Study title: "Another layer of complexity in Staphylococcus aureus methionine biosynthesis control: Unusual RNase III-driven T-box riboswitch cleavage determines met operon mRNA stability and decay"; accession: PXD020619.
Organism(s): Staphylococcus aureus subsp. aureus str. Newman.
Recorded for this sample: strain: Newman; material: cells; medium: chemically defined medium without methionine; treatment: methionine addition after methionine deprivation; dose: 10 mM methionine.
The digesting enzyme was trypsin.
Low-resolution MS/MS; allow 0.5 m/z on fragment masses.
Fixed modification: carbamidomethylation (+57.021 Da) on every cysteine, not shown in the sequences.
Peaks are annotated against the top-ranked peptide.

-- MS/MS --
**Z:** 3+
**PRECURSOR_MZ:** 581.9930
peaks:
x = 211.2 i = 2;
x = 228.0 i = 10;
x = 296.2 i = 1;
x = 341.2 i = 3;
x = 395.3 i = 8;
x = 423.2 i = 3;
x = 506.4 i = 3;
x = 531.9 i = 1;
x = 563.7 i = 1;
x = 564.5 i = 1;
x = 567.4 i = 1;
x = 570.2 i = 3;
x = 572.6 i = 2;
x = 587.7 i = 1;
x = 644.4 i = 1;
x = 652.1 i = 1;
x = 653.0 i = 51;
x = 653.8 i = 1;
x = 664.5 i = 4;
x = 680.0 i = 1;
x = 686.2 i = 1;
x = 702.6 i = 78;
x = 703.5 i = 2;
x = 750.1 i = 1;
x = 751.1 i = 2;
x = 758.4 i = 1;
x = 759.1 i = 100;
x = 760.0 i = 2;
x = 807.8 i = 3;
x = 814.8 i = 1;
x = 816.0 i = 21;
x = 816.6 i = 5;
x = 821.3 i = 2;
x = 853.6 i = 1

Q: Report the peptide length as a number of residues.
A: A total of 15 residues.

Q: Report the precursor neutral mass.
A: That works out to 1742.957 Da: (m/z − 1.00728) × 3.

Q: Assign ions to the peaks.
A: 759.1 -> y13^2; 702.6 -> y12^2; 653.0 -> y11^2; 816.0 -> y14^2; 228.0 -> b2; 423.2 -> b4-NH3; 341.2 -> b3; 506.4 -> y13^3

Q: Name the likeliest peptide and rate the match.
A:
#1 LNIVNQGLLDPEKYK - 0.99

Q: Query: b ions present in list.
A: b2 and b3.

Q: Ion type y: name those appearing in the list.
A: y11, y12, y13 and y14.

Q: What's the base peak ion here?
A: m/z 759.1 is due to y13^2, that is, the last 13 residues (IVNQGLLDPEKYK), charge 2+.